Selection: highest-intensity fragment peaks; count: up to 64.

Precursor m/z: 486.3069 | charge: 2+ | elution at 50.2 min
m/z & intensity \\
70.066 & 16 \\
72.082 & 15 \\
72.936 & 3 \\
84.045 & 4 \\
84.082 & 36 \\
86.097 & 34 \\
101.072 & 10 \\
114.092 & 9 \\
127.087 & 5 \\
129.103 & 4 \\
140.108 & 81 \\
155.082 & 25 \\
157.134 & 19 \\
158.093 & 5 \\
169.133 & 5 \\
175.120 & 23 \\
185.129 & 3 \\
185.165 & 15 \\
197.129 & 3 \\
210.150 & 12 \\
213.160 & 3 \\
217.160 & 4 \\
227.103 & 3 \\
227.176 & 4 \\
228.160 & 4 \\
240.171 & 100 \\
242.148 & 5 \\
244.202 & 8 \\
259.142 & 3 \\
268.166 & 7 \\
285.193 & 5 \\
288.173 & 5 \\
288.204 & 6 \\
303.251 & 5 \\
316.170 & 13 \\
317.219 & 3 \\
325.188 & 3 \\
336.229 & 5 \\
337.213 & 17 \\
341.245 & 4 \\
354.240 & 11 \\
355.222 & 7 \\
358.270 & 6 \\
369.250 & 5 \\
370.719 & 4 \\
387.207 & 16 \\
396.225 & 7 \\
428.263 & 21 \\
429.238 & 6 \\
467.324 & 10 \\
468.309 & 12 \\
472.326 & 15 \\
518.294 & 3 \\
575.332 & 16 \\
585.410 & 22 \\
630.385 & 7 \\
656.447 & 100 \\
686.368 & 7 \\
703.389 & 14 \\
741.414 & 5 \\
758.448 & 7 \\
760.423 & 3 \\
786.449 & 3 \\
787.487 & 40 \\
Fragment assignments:
175.120,y1 +R
288.204,y2 +L
472.326,y3 +K[Propionyl]
585.410,y4 +I
656.447,y5 +A
787.487,y6 +M
316.170,b2 +K[Propionyl]M
387.207,b3 +A
158.093,y1-17
157.134,a1
288.173,a2
369.250,int(AIK[Propionyl])
86.097,Imm-L/I
Possible sequences:
#1 K[Propionyl]MAIK[Propionyl]LR (good)
Formula: C44H82N12O10S
Calculated monoisotopic mass: 970.5998 Da
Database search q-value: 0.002

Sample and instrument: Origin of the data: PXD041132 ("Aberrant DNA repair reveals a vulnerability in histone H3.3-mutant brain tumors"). The sample was sourced from Homo sapiens. Experimental condition: strain: U2OS; material: cells (histone gel bands from total extract). Digestion was done with trypsin. Spectra from Q Exactive HF, fragmentation method HCD.